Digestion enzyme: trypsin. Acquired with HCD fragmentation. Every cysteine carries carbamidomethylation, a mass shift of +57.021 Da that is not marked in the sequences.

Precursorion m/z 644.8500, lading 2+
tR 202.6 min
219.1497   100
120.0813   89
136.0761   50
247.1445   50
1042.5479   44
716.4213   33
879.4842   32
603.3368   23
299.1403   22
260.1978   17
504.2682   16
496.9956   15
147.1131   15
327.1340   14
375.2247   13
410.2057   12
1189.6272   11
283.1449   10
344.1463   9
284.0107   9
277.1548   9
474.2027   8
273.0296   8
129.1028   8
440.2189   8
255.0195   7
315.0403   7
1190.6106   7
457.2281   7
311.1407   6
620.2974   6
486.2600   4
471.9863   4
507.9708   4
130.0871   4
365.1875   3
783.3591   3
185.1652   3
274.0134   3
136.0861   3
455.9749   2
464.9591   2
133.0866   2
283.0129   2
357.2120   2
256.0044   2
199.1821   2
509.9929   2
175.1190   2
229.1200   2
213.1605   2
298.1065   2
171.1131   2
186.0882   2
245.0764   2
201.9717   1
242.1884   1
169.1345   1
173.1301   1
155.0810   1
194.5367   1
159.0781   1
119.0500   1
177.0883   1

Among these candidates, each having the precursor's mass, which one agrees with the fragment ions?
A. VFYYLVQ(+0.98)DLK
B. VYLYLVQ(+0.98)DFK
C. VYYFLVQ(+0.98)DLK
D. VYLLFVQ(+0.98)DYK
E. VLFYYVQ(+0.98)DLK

It's A: VFYYLVQ(+0.98)DLK. Compare the matched b and y ions: 11 for A, 3 for B, 7 for C, 3 for D and 7 for E.

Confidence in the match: fairly confident
Ions assigned: [(120.08, "imm F"), (129.10, "y1-H2O"), (130.09, "y1-NH3"), (136.08, "imm Y"), (147.11, "y1"), (185.17, "internal LV-CO"), (213.16, "internal LV"), (219.15, "a2"), (229.12, "internal VQ(+0.98)"), (242.19, "y2-H2O"), (245.08, "internal Q(+0.98)D"), (247.14, "b2"), (260.20, "y2"), (277.15, "internal YL"), (283.14, "internal FY-CO"), (299.14, "internal YY-CO"), (311.14, "internal FY"), (327.13, "internal YY"), (344.15, "internal VQ(+0.98)D"), (357.21, "y3-H2O"), (375.22, "y3"), (410.21, "b3"), (440.22, "internal YYL"), (457.23, "internal LVQ(+0.98)D"), (474.20, "internal FYY"), (486.26, "y4-H2O"), (504.27, "y4"), (603.34, "y5"), (716.42, "y6"), (879.48, "y7"), (1042.55, "y8"), (1189.63, "y9")]